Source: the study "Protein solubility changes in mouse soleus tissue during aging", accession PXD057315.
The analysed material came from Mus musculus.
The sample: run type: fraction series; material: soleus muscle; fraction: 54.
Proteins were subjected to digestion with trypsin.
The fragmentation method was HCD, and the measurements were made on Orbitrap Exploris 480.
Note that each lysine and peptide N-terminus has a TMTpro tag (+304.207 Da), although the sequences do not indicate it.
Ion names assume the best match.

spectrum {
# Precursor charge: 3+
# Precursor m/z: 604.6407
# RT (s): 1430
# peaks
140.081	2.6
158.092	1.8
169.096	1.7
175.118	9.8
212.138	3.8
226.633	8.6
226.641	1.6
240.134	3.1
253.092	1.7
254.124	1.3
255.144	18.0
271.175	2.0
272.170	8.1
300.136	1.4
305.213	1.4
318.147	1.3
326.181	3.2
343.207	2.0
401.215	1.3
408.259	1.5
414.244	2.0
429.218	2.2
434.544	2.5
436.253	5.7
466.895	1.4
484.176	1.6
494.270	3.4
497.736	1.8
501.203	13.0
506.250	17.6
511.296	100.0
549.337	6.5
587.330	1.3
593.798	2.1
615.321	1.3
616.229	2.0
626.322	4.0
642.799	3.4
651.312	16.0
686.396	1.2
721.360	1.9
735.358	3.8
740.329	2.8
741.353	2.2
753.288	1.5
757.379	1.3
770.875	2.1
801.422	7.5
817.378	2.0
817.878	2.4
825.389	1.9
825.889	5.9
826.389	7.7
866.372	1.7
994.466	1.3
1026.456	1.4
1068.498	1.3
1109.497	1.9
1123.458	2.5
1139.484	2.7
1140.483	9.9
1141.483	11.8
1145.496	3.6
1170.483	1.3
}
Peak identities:
y1 +R: 175.118
y2 +P: 272.170
y3 +A: 343.207
y4 +A: 414.244
y5 +P: 511.296
y6 +D: 626.322
y7 +D: 741.353
y9++ +NR: 506.250
b1 +M: 436.253
b2 +L: 549.337
b3 +H: 686.396
b4 +D: 801.422
b4++: 401.215
b7++ +NRD: 593.798
b8++ +D: 651.312
b10++ +PA: 735.358
b11++ +A: 770.875
y1-NH3: 158.092
y2-NH3: 255.144
y3-NH3: 326.181
y5-NH3: 494.270
y9-NH3: 994.466
y9-NH3++: 497.736
y10-NH3: 1109.497
b8-NH3++: 642.799
a1: 408.259
PA internal: 169.096
PAA internal: 240.134
HD internal: 253.092
DNRD internal: 501.203
intact tag: 305.213
Peptide call: MLHDNRDDPAAPR (99%)
Molecular formula: C69[13C]7H123N23[15N]2O24S
Calculated mass: 1810.9069 Da
Bonds covered: 11 of 12
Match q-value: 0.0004
Source protein: PDZ and LIM domain protein 3 (Pdlim3, O70209)
Species: Mus musculus
Measured neutral mass: 1810.900 Da
Order not fixed by the main ion series: N5-R6